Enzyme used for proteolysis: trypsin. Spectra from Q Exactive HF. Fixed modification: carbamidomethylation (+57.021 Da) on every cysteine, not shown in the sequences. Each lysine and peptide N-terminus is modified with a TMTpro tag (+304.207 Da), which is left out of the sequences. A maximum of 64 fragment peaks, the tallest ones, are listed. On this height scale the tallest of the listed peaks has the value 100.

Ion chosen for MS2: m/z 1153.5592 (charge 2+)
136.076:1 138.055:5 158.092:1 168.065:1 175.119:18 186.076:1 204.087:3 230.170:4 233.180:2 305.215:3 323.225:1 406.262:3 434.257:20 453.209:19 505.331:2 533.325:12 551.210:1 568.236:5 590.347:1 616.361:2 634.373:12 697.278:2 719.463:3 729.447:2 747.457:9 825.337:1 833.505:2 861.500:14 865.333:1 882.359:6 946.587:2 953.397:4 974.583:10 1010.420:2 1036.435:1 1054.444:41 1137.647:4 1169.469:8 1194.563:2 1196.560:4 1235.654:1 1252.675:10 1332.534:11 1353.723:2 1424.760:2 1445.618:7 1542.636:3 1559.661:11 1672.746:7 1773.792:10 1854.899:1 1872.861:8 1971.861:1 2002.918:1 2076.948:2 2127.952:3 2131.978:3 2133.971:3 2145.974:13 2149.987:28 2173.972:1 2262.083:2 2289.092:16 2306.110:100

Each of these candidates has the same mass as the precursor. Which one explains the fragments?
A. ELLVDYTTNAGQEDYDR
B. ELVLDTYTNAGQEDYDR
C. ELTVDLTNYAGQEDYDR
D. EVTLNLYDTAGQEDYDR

The answer is D.

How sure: 99%
Peak labels: 175.119 -> y1+, 453.209 -> y3+, 568.236 -> y4+, 697.278 -> y5+, 825.337 -> y6+, 882.359 -> y7+, 953.397 -> y8+, 1054.444 -> y9+, 1169.469 -> y10+, 1332.534 -> y11+, 1445.618 -> y12+, 1559.661 -> y13+, 1672.746 -> y14+, 1773.792 -> y15+, 1872.861 -> y16+, 434.257 -> b1+, 533.325 -> b2+, 634.373 -> b3+, 747.457 -> b4+, 861.500 -> b5+, 974.583 -> b6+, 1137.647 -> b7+, 1252.675 -> b8+, 1353.723 -> b9+, 1424.760 -> b10+, 158.092 -> y1-NH3+, 551.210 -> y4-NH3+, 865.333 -> y7-NH3+, 1036.435 -> y9-H2O+, 1542.636 -> y13-NH3+, 616.361 -> b3-H2O+, 729.447 -> b4-H2O+, 1235.654 -> b8-NH3+, 406.262 -> a1+, 505.331 -> a2+, 719.463 -> a4+, 833.505 -> a5+, 946.587 -> a6+, 2306.110 -> p+, 136.076 -> imm Y, 305.215 -> intact tag